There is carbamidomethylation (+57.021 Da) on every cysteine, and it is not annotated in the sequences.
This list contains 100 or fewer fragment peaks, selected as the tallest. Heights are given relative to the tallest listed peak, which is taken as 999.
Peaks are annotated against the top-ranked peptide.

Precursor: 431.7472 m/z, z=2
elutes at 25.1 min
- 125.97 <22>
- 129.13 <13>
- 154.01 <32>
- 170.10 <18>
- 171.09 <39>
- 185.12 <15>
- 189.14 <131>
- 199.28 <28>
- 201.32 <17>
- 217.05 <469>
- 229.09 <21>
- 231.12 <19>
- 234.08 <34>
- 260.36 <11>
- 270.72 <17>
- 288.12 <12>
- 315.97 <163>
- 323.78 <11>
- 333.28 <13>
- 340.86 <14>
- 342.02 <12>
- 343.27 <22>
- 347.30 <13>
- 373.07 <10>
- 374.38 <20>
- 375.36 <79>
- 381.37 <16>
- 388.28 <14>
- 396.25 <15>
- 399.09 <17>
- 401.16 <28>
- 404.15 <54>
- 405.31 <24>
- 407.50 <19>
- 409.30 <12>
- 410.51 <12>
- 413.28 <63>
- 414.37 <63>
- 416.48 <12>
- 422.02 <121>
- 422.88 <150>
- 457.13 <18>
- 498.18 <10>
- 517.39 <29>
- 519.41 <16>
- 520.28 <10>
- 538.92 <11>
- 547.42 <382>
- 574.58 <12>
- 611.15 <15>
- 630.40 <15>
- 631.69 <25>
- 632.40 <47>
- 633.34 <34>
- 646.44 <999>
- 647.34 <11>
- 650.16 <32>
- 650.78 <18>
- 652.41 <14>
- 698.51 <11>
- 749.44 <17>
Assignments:
189.14  a(2)
217.05  b(2)
234.08  y(2)
315.97  b(3)
401.16  a(4)
422.88  precursor-H2O 2+
547.42  y(5)
646.44  y(6)
647.34  y(6) isotope
Plausible peptides:
* SQ[Deamidated]VISLSK (near certain)
Modified residues: deamidation on Q2; Chemical formula: C37H67N9O14; Calculated mass: 861.4807 Da; Error: -1.0 ppm; Backbone bonds with an ion: 3 of 7; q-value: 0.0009; Observed mass: 861.480 Da

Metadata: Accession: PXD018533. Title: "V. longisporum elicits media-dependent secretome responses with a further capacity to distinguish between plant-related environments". The material is from Verticillium longisporum. The digestion used trypsin. MS2 spectra: CID, acquired on LTQ Orbitrap Velos. Fragment m/z values are accurate only to about 0.5.